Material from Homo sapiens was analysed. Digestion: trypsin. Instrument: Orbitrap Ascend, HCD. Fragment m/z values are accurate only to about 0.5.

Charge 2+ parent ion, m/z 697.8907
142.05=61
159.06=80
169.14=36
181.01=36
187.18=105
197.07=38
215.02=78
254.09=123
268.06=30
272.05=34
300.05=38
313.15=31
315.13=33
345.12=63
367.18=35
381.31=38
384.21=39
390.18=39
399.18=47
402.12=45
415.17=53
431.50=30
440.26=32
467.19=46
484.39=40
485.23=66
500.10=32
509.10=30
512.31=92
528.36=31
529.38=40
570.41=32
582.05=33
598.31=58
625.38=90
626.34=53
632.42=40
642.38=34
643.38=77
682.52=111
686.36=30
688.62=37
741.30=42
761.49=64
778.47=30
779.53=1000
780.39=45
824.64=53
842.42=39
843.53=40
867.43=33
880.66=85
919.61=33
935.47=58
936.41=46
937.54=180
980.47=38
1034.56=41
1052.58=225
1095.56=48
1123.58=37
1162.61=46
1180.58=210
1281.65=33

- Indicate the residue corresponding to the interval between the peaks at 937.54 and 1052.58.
  The residue mass of aspartate (D) is 115.03, which matches the gap of 115.04.

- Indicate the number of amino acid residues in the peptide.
  It has 14 residues.

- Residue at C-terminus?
  K = lysine.

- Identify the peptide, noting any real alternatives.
  LTGADGTPPGFLLK(+8.01)
Confidence: 99%

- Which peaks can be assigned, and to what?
  187.18,a2
197.07,b2-H2O
215.02,b2
254.09,b3-H2O
268.06,y2
272.05,b3
315.13,a4
381.31,y3
440.26,b5-H2O
528.36,y4
598.31,b7-H2O
682.52,y6
761.49,y7-H2O
779.53,y7
780.39,y7 13C
867.43,b10
880.66,y8
919.61,y9-H2O
937.54,y9
1034.56,y10-H2O
1052.58,y10
1123.58,y11
1162.61,y12-H2O
1180.58,y12
1281.65,y13

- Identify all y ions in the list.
  y2, y3, y4, y6, y7, y8, y9, y10, y11, y12 and y13.

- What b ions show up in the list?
  b2, b3 and b10.